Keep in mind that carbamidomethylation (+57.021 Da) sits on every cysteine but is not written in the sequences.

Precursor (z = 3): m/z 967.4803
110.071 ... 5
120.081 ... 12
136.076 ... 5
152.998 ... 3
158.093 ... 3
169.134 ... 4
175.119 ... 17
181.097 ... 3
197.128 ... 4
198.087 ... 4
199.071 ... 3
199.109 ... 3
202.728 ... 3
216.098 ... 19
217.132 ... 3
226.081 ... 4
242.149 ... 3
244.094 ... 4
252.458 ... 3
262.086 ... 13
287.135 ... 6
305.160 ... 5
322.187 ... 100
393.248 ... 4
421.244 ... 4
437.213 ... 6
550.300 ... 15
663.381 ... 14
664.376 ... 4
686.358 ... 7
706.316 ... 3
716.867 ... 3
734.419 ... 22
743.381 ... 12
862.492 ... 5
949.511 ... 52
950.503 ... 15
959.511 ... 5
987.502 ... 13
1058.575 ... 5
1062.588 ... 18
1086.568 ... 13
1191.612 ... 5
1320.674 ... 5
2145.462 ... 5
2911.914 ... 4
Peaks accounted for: Imm-H = 110.071; Imm-F = 120.081; y1-NH3 = 158.093; internal PV-CO = 169.134; y1 = 175.119; internal PV = 197.128; internal NT-H2O = 198.087; a2 = 199.109; internal NT = 216.098; internal NE-H2O = 226.081; internal IQ = 242.149; internal NE = 244.094; internal M[Oxidation]N = 262.086; internal SQA = 287.135; y2-NH3 = 305.160; y2 = 322.187; b4-H2O = 421.244; y3 = 437.213; y4 = 550.300; y5 = 663.381; b6-H2O = 686.358; y6 = 734.419; b7-H2O = 743.381; y8 = 949.511; b9-H2O = 987.502; y9 = 1062.588; b10-H2O = 1086.568; y11 = 1320.674
Leading candidate: EPVIQHGPFVM[Oxidation]NTNEEISQAILDFR
Confidence: 90%
Close rivals: -
PTMs: oxidation on M11
Elemental formula: C128H198N34O41S
From protein: Pirin (PIR, O00625)
Protein positions: 248-272
Protein's organism: Homo sapiens
Observed mass: 2899.419 Da
Residues whose order the peaks leave open: E1-N14, S18-Q19

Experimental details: Taxonomy: Homo sapiens. Experimental condition: strain: HUVEC (primary human umbilical vein endothelial cells); material: endothelial cells; extract: cytoplasmic protein fraction; treatment: untreated control; method: Q Exactive, data-dependent acquisition, label-free. Cleaved with trypsin. Tandem mass spectra were obtained by HCD.